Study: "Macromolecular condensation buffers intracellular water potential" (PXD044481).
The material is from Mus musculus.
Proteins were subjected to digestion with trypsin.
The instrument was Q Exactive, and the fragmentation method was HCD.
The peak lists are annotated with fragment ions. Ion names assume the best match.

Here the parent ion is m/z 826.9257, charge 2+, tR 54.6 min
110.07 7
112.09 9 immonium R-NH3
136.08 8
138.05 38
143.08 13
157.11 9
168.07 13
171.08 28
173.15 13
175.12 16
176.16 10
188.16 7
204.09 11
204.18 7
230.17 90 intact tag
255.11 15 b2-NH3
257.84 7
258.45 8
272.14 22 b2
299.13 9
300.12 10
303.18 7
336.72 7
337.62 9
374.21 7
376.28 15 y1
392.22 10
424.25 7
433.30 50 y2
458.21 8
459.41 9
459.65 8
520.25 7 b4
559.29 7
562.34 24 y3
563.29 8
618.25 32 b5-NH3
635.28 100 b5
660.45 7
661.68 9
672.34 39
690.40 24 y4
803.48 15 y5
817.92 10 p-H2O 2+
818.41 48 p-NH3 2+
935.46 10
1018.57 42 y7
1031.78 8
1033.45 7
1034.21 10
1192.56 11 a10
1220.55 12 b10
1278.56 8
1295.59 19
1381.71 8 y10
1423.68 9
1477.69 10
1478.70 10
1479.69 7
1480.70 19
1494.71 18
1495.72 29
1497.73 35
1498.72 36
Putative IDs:
1) RDFTDSQLQEGK[+229.1629] (confidence 99%)
Chemical formula: C67[13C]4H114N19[15N]O25
Cleavages seen: 8 of 11
Taxon: Mus musculus
Precursor neutral mass: 1651.837 Da
Residues the ladder does not order: R1-D2, F3-T4, S6-Q7